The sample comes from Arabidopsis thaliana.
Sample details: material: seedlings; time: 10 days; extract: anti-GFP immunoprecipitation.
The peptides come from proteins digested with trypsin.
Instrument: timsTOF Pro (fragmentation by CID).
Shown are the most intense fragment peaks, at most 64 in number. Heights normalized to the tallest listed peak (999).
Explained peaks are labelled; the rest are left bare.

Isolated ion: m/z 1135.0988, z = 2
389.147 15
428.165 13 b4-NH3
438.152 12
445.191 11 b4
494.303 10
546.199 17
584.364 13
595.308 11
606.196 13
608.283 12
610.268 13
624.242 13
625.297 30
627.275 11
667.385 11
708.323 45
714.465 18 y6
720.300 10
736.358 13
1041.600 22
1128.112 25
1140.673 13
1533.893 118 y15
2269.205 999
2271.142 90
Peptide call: C[Carbamidomethyl]GINYQPPTVVPGGDLAKVQR - low